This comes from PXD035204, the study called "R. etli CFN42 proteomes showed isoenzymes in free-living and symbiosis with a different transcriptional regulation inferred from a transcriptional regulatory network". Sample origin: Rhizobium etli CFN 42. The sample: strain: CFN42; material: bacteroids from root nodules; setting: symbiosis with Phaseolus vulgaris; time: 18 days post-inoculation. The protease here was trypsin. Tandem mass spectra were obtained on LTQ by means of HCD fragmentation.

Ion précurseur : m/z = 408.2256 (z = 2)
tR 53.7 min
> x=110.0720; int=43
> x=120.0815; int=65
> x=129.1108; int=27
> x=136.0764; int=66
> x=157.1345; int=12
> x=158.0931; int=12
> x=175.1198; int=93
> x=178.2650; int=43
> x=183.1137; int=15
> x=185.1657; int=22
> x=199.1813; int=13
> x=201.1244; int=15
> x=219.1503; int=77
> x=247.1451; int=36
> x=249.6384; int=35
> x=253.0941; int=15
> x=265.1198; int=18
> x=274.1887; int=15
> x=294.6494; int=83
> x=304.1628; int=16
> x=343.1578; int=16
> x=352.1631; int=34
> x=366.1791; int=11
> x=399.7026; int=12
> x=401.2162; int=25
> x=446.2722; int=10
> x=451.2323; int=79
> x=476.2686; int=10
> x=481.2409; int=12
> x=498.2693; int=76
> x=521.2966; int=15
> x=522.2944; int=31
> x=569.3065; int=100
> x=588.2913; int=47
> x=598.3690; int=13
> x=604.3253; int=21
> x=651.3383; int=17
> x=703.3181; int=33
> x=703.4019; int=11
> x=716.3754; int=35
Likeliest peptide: VFAPPER
Probability correct: 99%
Calculated mass: 814.4337 Da; Error: +3.6 ppm; Explained intensity: 44%; Backbone bonds with an ion: 6 of 6; Taxon: Rhizobium etli; Neutral mass: 814.437 Da; Residues the ladder does not order: none
Peaks accounted for: {"120.08": "imm F", "158.09": "y1-NH3", "175.12": "y1", "219.15": "a2", "247.15": "b2", "249.64": "y4(2+)", "304.16": "y2", "401.22": "y3", "481.24": "y4-NH3", "498.27": "y4", "569.31": "y5", "716.38": "y6"}